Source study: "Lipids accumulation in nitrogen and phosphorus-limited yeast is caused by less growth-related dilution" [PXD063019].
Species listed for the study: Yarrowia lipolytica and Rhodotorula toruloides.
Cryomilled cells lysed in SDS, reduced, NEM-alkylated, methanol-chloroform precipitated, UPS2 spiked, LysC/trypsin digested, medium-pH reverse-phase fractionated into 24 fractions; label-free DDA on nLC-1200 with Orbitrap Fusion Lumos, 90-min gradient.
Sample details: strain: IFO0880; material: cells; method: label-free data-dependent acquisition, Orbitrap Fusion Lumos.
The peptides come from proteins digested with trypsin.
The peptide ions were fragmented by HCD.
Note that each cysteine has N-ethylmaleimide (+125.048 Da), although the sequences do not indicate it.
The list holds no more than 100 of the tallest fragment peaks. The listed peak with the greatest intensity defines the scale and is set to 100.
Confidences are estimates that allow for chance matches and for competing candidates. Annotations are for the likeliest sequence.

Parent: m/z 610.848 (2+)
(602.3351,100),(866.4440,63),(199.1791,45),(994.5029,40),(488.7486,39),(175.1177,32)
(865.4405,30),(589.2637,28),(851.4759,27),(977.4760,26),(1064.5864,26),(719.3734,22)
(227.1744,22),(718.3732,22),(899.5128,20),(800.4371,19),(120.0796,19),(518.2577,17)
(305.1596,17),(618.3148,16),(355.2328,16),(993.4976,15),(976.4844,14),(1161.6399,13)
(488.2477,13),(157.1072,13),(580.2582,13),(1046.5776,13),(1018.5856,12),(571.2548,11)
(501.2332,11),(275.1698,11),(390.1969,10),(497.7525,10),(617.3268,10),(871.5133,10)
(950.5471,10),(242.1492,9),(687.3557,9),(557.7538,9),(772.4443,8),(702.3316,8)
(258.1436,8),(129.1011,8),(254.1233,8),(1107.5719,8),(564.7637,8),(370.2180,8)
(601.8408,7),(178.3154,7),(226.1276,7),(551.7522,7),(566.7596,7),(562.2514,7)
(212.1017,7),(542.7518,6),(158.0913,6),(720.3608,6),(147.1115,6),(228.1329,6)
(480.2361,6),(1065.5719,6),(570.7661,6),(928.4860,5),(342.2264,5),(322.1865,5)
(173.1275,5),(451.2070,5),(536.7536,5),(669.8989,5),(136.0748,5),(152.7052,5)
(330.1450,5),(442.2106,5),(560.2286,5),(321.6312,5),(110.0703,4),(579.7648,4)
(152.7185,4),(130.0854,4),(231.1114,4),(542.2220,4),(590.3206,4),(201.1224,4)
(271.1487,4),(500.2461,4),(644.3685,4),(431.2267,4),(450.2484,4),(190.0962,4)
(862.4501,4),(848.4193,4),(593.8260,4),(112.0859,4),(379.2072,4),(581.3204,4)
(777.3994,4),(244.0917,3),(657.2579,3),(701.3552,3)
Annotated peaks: 602.3351 [precursor-NH3++], 175.1177 [y1], 851.4759 [y7], 1064.5864 [y9], 899.5128 [b8], 800.4371 [b7], 120.0796 [Imm-F], 305.1596 [y2-NH3], 157.1072 [y1-H2O], 1046.5776 [b9], 1018.5856 [a9], 871.5133 [a8], 950.5471 [y8], 687.3557 [b6], 772.4443 [a7], 254.1233 [b2-NH3], 370.2180 [b3], 601.8408 [precursor-H2O++], 158.0913 [y1-NH3], 342.2264 [a3], 322.1865 [y2], 136.0748 [Imm-Y], 271.1487 [b2], 431.2267 [int. PYGL], 450.2484 [b4-NH3], 112.0859 [Imm-R-NH3]
Top hit: RNVPYGLVFR
Reliability: very strong
Chemical formula: C57H89N17O13
Monoisotopic mass: 1219.6826 Da
Explained intensity: 33%
Cleavages seen: 7 of 9
Precursor neutral mass: 1219.681 Da
Probable second peptide in the scan: LLQFTVQDQK, charge 2, m/z 610.34; its peaks: 147.1115 [y1], 227.1744 [b2], 275.1698 [y2], 355.2328 [b3], 390.1969 [y3], 518.2577 [y4], 617.3268 [y5], 718.3732 [y6], 865.4405 [y7], 993.4976 [y8]